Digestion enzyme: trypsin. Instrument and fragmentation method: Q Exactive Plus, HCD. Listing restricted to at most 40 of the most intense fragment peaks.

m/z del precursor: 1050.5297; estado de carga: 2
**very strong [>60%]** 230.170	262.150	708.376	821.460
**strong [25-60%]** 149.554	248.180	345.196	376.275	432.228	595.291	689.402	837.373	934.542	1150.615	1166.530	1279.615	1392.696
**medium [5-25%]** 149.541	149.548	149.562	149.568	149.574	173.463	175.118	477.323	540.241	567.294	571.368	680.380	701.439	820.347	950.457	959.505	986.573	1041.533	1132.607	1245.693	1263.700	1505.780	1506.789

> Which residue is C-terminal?
That is arginine (R).

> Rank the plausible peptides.
[+229.1629]-DSYLILDTLPAEYDSR
Estimated probability: 90%
Other candidates: none

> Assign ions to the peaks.
175.118 y(1)+
230.170 tag ion
262.150 y(2)+
345.196 b(1)+
432.228 b(2)+
540.241 y(4)+
567.294 a(3)+
595.291 b(3)+
680.380 a(4)+
708.376 b(4)+
820.347 y(7)-NH3+
821.460 b(5)+
837.373 y(7)+
934.542 b(6)+
950.457 y(8)+
1041.533 prec-H2O++
1132.607 b(8)-H2O+
1150.615 b(8)+
1166.530 y(10)+
1245.693 b(9)-H2O+
1263.700 b(9)+
1279.615 y(11)+
1392.696 y(12)+
1505.780 y(13)+
1506.789 y(13)+ isotope

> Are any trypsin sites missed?
No, none.

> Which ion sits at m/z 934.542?
m/z 934.542 is due to b(6)+, that is, the first 6 residues (DSYLIL), charge 1+.

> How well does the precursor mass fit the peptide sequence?
The theoretical m/z is 1050.5386, which gives an error of -8.4 ppm.